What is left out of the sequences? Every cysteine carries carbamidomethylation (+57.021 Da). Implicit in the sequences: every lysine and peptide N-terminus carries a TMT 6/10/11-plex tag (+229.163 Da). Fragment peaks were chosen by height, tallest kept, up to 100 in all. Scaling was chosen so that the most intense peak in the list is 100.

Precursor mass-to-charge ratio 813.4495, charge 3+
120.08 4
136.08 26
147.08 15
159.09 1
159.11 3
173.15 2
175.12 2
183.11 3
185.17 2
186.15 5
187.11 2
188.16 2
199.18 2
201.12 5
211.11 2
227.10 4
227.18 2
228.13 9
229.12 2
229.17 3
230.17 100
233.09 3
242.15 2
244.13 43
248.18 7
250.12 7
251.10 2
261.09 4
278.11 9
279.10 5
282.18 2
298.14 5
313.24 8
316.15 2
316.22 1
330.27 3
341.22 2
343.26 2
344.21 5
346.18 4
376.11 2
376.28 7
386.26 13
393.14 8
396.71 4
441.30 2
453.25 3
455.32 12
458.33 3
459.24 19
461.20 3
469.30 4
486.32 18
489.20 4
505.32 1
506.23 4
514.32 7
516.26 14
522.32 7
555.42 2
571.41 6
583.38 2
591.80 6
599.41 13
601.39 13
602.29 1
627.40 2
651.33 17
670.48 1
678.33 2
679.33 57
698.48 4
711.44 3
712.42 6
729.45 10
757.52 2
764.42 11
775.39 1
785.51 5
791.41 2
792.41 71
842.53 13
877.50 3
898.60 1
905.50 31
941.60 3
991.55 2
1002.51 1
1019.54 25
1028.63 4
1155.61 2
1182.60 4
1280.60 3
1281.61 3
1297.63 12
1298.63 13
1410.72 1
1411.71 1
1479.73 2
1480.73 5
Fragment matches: {"147.08": "y(1)", "244.13": "y(2)", "601.39": "y(3)", "729.45": "y(4)", "842.53": "y(5)", "941.60": "y(6)", "1028.63": "y(7)", "344.21": "b(1)", "459.24": "b(2)", "516.26": "b(3)", "679.33": "b(4)", "792.41": "b(5)", "905.50": "b(6)", "1019.54": "b(7)", "1182.60": "b(8)", "1297.63": "b(9)", "1410.72": "b(10)", "227.10": "y(2)-NH3", "583.38": "y(3)-H2O", "711.44": "y(4)-H2O", "712.42": "y(4)-NH3", "775.39": "b(5)-NH3", "1002.51": "b(7)-NH3", "1280.60": "b(9)-NH3", "1479.73": "b(11)-H2O", "1480.73": "b(11)-NH3", "316.22": "a(1)", "651.33": "a(4)", "764.42": "a(5)", "877.50": "a(6)", "991.55": "a(7)", "159.11": "int(SV-CO)", "183.11": "int(LS-H2O)", "187.11": "int(SV)", "199.18": "int(LL-CO)", "201.12": "int(LS)", "227.18": "int(LL)", "228.13": "int(LN)", "229.12": "int(DL)", "242.15": "int(LQ)", "250.12": "int(NY-CO)", "251.10": "int(YD-CO)", "278.11": "int(NY)", "279.10": "int(YD)", "298.14": "int(DLS-H2O)", "316.15": "int(DLS)", "341.22": "int(LLN)", "393.14": "int(NYD)", "455.32": "int(KP)", "458.33": "int(QK-CO)", "486.32": "int(QK)", "506.23": "int(LNYD)", "599.41": "int(LQK)", "698.48": "int(VLQK)", "136.08": "immonium Y", "230.17": "whole tag", "1281.61": "b(9)-NH3 13C", "1298.63": "b(9) 13C"}
Plausible peptides:
- NDGYLLNYDLSVLQKPQ (very high)
Mods: only the fixed ones | Chemical formula: C105[13C]8H178N24[15N]2O33 | Calculated mass: 2437.3259 Da | Explained intensity: 82% | Bonds covered: 16 of 16 | From protein: Olfactomedin-4 (OLFM4, Q6UX06) | Position in protein: 494-510 | Species: Homo sapiens | Observed mass: 2437.327 Da

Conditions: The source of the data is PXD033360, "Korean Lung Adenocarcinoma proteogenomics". The sample was obtained from Homo sapiens. The enzyme used for digestion was trypsin. Fragmentation was carried out by HCD, with Q Exactive as the instrument.